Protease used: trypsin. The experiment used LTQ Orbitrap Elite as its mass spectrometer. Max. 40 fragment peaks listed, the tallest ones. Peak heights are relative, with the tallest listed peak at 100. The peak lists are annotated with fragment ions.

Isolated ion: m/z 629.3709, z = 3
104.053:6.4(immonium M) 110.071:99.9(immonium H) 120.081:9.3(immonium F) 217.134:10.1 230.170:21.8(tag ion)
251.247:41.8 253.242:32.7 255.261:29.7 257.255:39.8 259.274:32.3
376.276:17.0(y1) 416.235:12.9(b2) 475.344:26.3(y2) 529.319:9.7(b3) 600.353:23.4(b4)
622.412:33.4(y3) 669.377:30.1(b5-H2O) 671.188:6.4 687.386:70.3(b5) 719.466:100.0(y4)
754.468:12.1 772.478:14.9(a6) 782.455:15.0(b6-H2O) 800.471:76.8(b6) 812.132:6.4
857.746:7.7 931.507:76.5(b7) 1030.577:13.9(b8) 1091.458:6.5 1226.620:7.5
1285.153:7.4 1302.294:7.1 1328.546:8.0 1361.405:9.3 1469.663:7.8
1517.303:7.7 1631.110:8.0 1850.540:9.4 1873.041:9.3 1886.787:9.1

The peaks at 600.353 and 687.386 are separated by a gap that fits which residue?
For a gap of 87.033, the match is serine (S), with residue mass 87.032.

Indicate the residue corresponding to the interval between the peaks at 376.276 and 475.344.
It works out to 99.068, which fits valine (V) (residue mass 99.068).

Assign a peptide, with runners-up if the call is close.
[TMT6plex]-ADLASLMVHPFVK[TMT6plex] (confidence 0.99)

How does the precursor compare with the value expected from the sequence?
The m/z should be 629.3707 in theory, so the error is +0.4 ppm.

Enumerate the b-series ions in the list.
b2, b3, b4, b5, b6, b7 and b8.